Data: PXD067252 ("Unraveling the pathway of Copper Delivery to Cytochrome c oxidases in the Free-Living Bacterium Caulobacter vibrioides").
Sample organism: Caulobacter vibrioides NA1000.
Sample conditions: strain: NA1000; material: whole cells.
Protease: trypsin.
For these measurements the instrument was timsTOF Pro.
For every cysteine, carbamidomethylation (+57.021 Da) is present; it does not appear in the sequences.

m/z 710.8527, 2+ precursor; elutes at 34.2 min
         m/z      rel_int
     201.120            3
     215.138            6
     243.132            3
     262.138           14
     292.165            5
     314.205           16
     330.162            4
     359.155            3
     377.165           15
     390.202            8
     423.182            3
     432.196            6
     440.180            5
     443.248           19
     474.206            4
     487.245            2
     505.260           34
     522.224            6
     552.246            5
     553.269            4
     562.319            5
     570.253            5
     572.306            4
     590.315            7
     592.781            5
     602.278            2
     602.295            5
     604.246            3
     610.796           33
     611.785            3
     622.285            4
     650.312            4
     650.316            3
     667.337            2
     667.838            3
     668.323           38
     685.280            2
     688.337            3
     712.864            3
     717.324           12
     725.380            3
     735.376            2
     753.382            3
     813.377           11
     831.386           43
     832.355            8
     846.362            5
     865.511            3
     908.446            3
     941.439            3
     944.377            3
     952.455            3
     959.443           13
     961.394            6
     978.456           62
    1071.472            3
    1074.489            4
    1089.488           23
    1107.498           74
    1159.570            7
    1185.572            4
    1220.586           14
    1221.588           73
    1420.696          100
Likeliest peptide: SIIEFYYKDDK (99%)
Bonds covered: 9 of 10; From protein: Phosphoribosylaminoimidazole-succinocarboxamide synthase 1 (purC1, Q9A5F9); Protein's organism: Caulobacter vibrioides; Neutral mass: 1419.691 Da
What each peak is:
201.120,b2
215.138,internal-IE-CO
243.132,internal-IE
262.138,y2
292.165,internal-YK
314.205,b3
359.155,y3-H2O
377.165,y3
390.202,internal-IEF
440.180,internal-EFY
443.248,b4
487.245,y4-H2O
505.260,y4
562.319,a5
570.253,internal-YYKD
572.306,b5-H2O
590.315,b5
602.278,y9-NH3^2
602.295,internal-FYYK
610.796,y9^2
650.316,y5-H2O
667.337,y10^2
667.838,y10^2+i
668.323,y5
725.380,a6
735.376,b6-H2O
753.382,b6
813.377,y6-H2O
831.386,y6
978.456,y7
1089.488,y8-H2O
1107.498,y8
1159.570,b9
1220.586,y9
1420.696,precursor